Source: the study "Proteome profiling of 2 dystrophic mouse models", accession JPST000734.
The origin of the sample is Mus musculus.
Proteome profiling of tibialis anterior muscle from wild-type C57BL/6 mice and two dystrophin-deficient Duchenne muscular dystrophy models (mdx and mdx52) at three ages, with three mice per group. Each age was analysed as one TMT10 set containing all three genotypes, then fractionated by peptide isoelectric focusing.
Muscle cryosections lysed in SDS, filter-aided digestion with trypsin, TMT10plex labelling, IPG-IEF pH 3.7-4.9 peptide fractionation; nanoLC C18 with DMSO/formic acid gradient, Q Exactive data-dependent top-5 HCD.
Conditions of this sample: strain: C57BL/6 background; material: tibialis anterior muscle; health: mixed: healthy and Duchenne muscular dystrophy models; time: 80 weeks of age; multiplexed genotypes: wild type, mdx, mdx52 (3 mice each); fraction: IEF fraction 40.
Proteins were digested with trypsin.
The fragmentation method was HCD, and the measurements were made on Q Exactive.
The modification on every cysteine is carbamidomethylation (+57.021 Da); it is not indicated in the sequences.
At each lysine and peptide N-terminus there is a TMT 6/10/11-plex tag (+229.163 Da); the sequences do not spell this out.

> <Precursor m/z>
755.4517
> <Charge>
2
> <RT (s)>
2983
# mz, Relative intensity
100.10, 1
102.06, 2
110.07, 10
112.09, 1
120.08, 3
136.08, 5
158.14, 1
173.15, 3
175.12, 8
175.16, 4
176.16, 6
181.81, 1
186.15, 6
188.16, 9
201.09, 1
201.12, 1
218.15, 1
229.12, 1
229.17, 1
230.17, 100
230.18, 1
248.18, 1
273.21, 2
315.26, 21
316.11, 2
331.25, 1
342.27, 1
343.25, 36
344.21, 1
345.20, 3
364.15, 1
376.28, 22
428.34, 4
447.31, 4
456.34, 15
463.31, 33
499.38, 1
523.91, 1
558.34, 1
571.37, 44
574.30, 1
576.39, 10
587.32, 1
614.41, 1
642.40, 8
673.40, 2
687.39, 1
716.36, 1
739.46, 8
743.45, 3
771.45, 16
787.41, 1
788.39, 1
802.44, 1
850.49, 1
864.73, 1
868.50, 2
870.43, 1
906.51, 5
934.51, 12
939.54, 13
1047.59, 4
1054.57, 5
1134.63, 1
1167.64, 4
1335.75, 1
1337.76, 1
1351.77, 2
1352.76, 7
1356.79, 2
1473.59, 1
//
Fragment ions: [(376.28, "y1 +K"), (463.31, "y2 +S"), (576.39, "y3 +I"), (739.46, "y4 +Y"), (868.50, "y5 +E"), (939.54, "y6 +A"), (1054.57, "y7 +N(+0.98)"), (1167.64, "y8 +L"), (343.25, "b1 +L"), (456.34, "b2 +L"), (571.37, "b3 +N(+0.98)"), (642.40, "b4 +A"), (771.45, "b5 +E"), (934.51, "b6 +Y"), (1047.59, "b7 +I"), (1134.63, "b8 +S"), (850.49, "y5-H2O"), (315.26, "a1"), (428.34, "a2"), (614.41, "a4"), (743.45, "a5"), (906.51, "a6"), (201.09, "int(AE)"), (201.12, "int(IS)"), (229.12, "int(LN(+0.98))"), (316.11, "int(N(+0.98)AE)"), (364.15, "int(AEY)"), (102.06, "imm E"), (136.08, "imm Y"), (230.17, "intact tag")]
Candidate sequences:
1) LLN(+0.98)AEYISK, 99%
PTMs: deamidation on N3; Calculated monoisotopic mass: 1508.8856 Da; Precursor error: +2.2 ppm; Matched intensity: 79%; Protein: Actin-binding LIM protein 2 (Ablim2, Q8BL65); Taxon: Mus musculus; Observed mass: 1508.889 Da; Stretches of unproven order: none